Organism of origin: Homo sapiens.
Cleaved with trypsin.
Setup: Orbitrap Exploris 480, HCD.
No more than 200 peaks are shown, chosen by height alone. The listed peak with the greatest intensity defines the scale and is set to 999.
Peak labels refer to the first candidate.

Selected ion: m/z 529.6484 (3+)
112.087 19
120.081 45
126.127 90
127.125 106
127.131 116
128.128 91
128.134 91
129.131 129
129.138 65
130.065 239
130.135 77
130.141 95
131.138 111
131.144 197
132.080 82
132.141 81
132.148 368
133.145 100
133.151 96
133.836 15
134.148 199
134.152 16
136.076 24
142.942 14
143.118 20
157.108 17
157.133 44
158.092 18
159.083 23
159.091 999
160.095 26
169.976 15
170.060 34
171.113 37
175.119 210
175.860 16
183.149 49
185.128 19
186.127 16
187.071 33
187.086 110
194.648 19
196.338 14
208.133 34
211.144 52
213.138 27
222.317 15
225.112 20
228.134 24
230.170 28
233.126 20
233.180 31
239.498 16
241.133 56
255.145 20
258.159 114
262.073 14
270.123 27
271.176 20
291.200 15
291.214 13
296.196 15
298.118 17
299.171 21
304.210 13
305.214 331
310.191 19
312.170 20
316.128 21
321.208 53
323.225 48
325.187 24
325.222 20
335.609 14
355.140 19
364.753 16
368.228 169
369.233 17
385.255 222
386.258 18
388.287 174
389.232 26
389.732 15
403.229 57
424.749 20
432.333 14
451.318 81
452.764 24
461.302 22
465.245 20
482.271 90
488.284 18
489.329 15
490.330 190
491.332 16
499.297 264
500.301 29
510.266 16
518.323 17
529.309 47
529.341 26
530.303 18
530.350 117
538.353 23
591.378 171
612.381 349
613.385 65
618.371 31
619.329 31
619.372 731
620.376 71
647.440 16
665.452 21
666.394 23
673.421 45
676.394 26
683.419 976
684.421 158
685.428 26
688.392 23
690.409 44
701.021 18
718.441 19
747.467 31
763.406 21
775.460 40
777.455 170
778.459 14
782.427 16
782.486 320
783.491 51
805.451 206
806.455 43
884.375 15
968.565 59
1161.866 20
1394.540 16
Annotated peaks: 159.091 [imm(W)]; 683.419 [y6]; 619.372 [b3]; 132.148 [reporter]; 612.381 [y5]; 305.214 [cleaved tag]; 782.486 [y7]; 499.297 [y4]; 385.255 [y3]; 175.119 [y1]; 805.451 [b4]; 134.148 [reporter]; 131.144 [reporter]; 490.330 [b2]; 591.378 [a3]; 777.455 [a4]; 368.228 [y3-NH3]; 684.421 [y6 isotope]; 129.131 [reporter]; 127.131 [reporter]; 131.138 [reporter]; 127.125 [reporter]; 133.145 [reporter]; 133.151 [reporter]; 130.141 [reporter]; 128.134 [reporter]; 128.128 [reporter]; 126.127 [reporter]; 482.271 [y4-NH3]; 132.141 [reporter]; 130.135 [reporter]; 620.376 [b3 isotope]; 129.138 [reporter]; 613.385 [y5 isotope]; 968.565 [y8]; 403.229 [b4 2+]; 211.144 [int. PL]; 783.491 [y7 isotope]; 183.149 [int. PL-CO]; 157.133 [int. AL-CO]; 806.455 [b4 isotope]; 171.113 [int. VA]; 187.071 [int. GE]; 500.301 [y4 isotope]; 685.428 [y6 2nd isotope]; 160.095 [imm(W) isotope]; 452.764 [b5 2+]; 325.187 [int. LNP]; 228.134 [int. LN]; 666.394 [y6-NH3]; 316.128 [int. EW]; 299.171 [int. ALN]; 271.176 [y2-NH3]; 143.118 [int. VA-CO]; 185.128 [int. AL]; 310.191 [b3 2+]; 112.087 [imm(R-NH3)]; 488.284 [b6 2+]; 386.258 [y3 isotope]; 158.092 [y1-NH3]; 157.108 [y1-H2O]; 369.233 [y3-NH3 isotope]; 298.118 [int. EW-H2O]; 491.332 [b2 isotope]; 134.152 [reporter]; 778.459 [a4 isotope]
Call: K[TMTpro]GEWVALNPLR [0.95]
Mods: a TMTpro tag on K1 | Calculated mass: 1585.9265 Da | Mass error: -2.0 ppm | Matched intensity: 78% | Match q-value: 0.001